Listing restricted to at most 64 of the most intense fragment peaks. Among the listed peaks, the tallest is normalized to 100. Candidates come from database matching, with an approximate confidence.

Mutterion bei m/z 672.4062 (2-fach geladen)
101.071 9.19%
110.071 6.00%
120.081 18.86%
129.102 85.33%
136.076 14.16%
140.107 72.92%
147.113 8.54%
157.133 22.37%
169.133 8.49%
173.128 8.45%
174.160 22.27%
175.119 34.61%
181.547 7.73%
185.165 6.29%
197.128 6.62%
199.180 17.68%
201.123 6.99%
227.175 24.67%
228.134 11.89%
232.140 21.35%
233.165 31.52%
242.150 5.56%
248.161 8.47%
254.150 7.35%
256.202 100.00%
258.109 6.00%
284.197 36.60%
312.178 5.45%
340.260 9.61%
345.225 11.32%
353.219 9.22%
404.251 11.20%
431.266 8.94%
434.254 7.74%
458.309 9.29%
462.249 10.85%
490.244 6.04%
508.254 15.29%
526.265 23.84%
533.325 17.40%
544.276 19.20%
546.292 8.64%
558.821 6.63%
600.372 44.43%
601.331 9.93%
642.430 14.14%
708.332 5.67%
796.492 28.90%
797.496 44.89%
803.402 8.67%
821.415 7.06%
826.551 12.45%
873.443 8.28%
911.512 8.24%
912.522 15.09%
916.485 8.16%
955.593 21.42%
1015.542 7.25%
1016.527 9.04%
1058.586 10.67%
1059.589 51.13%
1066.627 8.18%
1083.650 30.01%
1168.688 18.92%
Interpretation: FIQEK(+56.03)K(+56.03)LIGR
Confidence: very likely, 90%
PTMs: propionylation on K5 and propionylation on K6
Elemental formula: C63H106N16O16
Mass error: +0.4 ppm
Explained intensity: 21%
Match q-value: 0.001
Measured neutral mass: 1342.798 Da
Residues whose order the peaks leave open: F1-I2
Peak annotations: 175.119 y1; 233.165 a2; 1083.650 y8; 955.593 y7; 232.140 y2; 120.081 imm(F); 533.325 y8-H2O++; 642.430 y5; 826.551 y6; 345.225 y3; 458.309 y4; 101.071 imm(Q); 1066.627 y8-NH3

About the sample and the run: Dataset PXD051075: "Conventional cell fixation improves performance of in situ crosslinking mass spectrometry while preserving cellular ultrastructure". Species in the dataset: Escherichia coli and Homo sapiens. Conditions of this sample: strain: A549; material: cells; treatment: 4% formaldehyde fixation; dose: 1 mM labeling reagent; time: 30 min labeling; medium: Ham's F-12K with 10% FBS. Cleavage enzyme: trypsin. Fragmentation was carried out by HCD, with Orbitrap Eclipse as the instrument.